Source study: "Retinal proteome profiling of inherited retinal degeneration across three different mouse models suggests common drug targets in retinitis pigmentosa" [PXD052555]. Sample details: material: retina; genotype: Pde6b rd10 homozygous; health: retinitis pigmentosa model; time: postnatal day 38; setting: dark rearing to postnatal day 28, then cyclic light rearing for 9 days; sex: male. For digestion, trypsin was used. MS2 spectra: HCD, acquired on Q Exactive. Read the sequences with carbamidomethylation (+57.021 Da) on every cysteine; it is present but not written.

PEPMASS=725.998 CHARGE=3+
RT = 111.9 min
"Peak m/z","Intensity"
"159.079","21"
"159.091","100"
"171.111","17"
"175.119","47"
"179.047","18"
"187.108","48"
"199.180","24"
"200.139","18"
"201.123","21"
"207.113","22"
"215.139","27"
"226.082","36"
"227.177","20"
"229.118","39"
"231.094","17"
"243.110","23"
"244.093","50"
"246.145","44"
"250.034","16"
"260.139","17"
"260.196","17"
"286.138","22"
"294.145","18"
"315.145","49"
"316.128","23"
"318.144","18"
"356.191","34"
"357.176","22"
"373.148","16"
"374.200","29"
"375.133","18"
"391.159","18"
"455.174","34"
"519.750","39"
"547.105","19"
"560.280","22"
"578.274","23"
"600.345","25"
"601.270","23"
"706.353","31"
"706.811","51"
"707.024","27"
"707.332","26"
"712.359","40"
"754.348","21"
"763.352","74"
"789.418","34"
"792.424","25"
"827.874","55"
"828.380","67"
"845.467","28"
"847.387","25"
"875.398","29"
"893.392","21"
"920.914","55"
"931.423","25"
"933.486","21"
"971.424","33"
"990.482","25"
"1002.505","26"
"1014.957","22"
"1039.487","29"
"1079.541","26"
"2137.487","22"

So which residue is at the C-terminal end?
That is arginine (R).

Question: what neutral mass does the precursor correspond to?
Evaluating 3 × (m/z − 1.00728) gives 2174.972 Da.

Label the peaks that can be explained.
{"W immonium": 159.091, "y12^2": 763.352, "y13^2 isotope": 828.380, "y13^2": 827.874, "y14^2": 920.914, "y11^2": 706.811, "y1": 175.119, "y8^2": 519.750, "a2": 207.113, "y16^2": 1014.957, "y12-H2O^2": 754.348, "b3-H2O": 318.144, "internal VCD": 375.133}

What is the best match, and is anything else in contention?
FSTWEIVCDSLDDYNRR (prob. 99%)

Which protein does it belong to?
L-dopachrome tautomerase (Dct, P29812), residues 279 to 295.

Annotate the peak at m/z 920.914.
m/z 920.914: y14^2, the last 14 residues (WEIVCDSLDDYNRR), charge 2+.